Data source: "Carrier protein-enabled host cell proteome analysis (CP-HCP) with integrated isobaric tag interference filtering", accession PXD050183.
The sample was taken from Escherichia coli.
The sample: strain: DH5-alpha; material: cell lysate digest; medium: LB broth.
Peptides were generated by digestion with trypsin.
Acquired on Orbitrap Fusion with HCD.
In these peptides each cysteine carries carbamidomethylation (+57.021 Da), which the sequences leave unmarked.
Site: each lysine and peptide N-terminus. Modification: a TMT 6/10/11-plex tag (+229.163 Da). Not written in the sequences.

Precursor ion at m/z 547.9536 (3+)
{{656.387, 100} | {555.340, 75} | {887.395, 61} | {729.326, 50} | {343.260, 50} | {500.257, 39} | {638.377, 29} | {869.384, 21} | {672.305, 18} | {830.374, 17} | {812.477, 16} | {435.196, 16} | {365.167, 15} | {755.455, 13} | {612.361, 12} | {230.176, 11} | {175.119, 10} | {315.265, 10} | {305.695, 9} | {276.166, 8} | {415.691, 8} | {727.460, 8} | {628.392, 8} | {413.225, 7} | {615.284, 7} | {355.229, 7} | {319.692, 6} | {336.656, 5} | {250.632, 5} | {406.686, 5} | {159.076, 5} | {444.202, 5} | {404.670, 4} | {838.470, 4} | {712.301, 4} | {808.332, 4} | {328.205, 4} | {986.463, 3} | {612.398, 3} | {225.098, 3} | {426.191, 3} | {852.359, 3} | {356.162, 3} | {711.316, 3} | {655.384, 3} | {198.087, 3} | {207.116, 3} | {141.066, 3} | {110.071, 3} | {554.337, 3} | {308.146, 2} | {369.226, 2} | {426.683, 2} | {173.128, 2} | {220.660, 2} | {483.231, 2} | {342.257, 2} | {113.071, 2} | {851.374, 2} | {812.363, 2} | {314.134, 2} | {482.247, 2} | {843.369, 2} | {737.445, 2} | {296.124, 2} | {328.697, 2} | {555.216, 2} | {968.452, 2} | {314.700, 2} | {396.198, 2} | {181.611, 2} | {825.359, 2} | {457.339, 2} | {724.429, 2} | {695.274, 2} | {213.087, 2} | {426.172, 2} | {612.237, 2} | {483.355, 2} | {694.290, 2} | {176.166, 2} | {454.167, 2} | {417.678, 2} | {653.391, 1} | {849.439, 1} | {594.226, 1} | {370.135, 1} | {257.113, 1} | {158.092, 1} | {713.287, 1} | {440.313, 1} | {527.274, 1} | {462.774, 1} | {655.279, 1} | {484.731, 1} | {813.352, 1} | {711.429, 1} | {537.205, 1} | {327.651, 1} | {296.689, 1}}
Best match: LPDTVGTGGDSHTR [99%]
PTMs: only the fixed ones | Molecular formula: C65[13C]4H113N20[15N]O25 | Explained intensity: 64% | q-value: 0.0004 | Taxon: Escherichia coli | Observed mass: 1640.839 Da
Annotated peaks:
- 656.387: b4+
- 887.395: y9+
- 729.326: y7+
- 500.257: y4+
- 638.377: b4-H2O+
- 869.384: y9-H2O+
- 672.305: y6+
- 830.374: y8+
- 812.477: b6+
- 435.196: y9-H2O++
- 365.167: y7++
- 755.455: b5+
- 175.119: y1+
- 276.166: y2+
- 415.691: y8++
- 413.225: y3+
- 615.284: y5+
- 336.656: y6++
- 250.632: y4++
- 406.686: y8-H2O++
- 159.076: internal-GT
- 444.202: y9++
- 712.301: y7-NH3+
- 986.463: y10+
- 225.098: internal-SH
- 356.162: y7-H2O++
- 711.316: y7-H2O+
- 207.116: y3++
- 141.066: internal-GT-H2O
- 110.071: H immonium
- 308.146: y5++
- 483.231: y4-NH3+
- 812.363: y8-H2O+
- 314.134: internal-PDT
- 482.247: y4-H2O+
- 737.445: b5-H2O+
- 296.124: internal-PDT-H2O
- 968.452: y10-H2O+
- 396.198: y3-NH3+
- 213.087: internal-PD
- 158.092: y1-NH3+
- 655.279: y6-NH3+
- 484.731: y10-H2O++
- 813.352: y8-NH3+
- 327.651: y6-H2O++